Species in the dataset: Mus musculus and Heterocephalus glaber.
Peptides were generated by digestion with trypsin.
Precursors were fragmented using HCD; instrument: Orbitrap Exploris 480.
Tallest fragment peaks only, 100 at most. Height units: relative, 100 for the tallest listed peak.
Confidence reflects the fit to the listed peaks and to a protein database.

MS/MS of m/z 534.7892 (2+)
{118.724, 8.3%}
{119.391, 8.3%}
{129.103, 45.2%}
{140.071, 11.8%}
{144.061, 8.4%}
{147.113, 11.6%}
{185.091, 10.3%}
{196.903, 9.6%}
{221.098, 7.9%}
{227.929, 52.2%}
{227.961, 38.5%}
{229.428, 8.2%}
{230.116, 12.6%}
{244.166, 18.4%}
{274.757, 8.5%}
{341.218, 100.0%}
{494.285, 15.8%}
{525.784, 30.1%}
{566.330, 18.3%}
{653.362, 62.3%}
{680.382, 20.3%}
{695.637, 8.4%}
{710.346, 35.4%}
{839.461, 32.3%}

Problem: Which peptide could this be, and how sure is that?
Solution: QTSVSGPAPPK
Certainty: confident
Close rivals: none close

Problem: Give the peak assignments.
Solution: 129.103 y1-H2O | 147.113 y1 | 230.116 b2 | 244.166 y2 | 341.218 y3 | 525.784 p-H2O++ | 566.330 y6 | 653.362 y7 | 710.346 b8-H2O | 839.461 y9